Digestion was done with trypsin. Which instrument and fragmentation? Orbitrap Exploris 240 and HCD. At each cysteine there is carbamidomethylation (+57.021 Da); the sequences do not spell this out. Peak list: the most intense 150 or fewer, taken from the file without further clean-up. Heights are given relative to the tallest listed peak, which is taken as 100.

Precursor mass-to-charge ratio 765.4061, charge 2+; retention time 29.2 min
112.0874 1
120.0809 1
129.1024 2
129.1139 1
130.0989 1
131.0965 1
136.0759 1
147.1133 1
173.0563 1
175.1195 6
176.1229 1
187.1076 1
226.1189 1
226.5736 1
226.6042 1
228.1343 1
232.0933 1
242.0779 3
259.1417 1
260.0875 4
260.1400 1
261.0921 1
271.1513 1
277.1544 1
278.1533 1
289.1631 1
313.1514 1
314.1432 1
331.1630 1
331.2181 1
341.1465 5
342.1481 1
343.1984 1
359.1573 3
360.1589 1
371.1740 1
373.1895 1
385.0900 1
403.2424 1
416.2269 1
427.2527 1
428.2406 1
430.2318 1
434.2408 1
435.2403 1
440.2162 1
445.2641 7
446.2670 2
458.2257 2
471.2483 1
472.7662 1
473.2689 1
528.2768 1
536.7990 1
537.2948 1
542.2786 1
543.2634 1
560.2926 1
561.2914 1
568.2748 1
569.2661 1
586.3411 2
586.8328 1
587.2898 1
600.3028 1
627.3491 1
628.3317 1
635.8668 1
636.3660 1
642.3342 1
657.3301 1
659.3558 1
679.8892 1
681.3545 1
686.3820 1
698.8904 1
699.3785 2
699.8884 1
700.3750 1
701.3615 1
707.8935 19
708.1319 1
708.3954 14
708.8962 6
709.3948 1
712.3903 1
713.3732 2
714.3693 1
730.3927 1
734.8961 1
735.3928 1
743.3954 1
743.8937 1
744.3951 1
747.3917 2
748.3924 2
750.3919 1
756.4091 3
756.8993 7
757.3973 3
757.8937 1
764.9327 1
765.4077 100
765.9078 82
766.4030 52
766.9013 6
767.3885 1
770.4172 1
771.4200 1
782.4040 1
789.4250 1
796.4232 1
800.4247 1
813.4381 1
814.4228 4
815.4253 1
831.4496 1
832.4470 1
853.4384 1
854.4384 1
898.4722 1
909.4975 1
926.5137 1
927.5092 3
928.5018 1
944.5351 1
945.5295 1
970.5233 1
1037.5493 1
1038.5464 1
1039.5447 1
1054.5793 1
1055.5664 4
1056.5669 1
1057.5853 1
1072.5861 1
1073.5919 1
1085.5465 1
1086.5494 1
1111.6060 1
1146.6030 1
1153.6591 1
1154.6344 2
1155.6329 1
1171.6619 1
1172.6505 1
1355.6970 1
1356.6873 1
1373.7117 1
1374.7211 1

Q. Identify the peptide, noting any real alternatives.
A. DGSVVQLTAVDNRR (confidence 99%)

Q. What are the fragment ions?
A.
ion	m/z
imm(R-NH3)	112.0874
imm(R)	129.1139
b(2)	173.0563
y(1)	175.1195
y(1) 13C	176.1229
int. SV	187.1076
int. VQ	228.1343
a(3)	232.0933
b(3)-H2O	242.0779
b(3)	260.0875
b(3) 13C	261.0921
int. NR	271.1513
a(4)	331.1630
y(2)	331.2181
b(4)-H2O	341.1465
b(4)-H2O 13C	342.1481
int. QLT	343.1984
b(4)	359.1573
b(4) 13C	360.1589
y(7)^2	416.2269
y(3)-H2O	427.2527
y(3)-NH3	428.2406
a(5)	430.2318
b(5)-H2O	440.2162
y(3)	445.2641
y(3) 13C	446.2670
b(5)	458.2257
y(8)^2	472.7662
y(8)^2 13C	473.2689
y(9)-NH3^2	528.2768
y(9)^2	536.7990
y(4)-H2O	542.2786
y(4)-NH3	543.2634
y(4)	560.2926
y(4) 13C	561.2914
b(6)-H2O	568.2748
b(6)-NH3	569.2661
y(10)^2	586.3411
y(11)-NH3^2	627.3491
y(11)^2	635.8668
y(11)^2 13C	636.3660
y(5)-NH3	642.3342
y(5)	659.3558
b(7)-H2O	681.3545
y(13)-H2O^2	698.8904
b(7)	699.3785
y(13)^2	707.8935
y(13)^2 13C	708.3954
y(13)^2 13C2	708.8962
y(13)^2 13C3	709.3948
y(6)-H2O	712.3903
y(6)-NH3	713.3732
y(6)	730.3927
precursor-H2O^2	756.4091
precursor-NH3^2	756.8993
precursor-NH3^2 13C	757.3973
precursor-NH3^2 13C2	757.8937
precursor^2	765.4077
precursor^2 13C	765.9078
precursor^2 13C2	766.4030
precursor^2 13C3	766.9013
b(8)-H2O	782.4040
b(8)	800.4247
y(7)-H2O	813.4381
y(7)-NH3	814.4228
y(7)-NH3 13C	815.4253
y(7)	831.4496
y(7) 13C	832.4470
b(9)-H2O	853.4384
b(9)-H2O 13C	854.4384
y(8)-H2O	926.5137
y(8)-NH3	927.5092
y(8)	944.5351
b(10)	970.5233
y(9)-H2O	1054.5793
y(9)-NH3	1055.5664
y(9)-NH3 13C	1056.5669
y(9)	1072.5861
y(9) 13C	1073.5919
b(11)	1085.5465
b(11) 13C	1086.5494
y(10)-H2O	1153.6591
y(10)-NH3	1154.6344
y(10)-NH3 13C	1155.6329
y(10)	1171.6619
b(13)	1355.6970

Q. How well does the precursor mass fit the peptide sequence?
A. The calculated m/z is 765.4052, so the error is +1.2 ppm.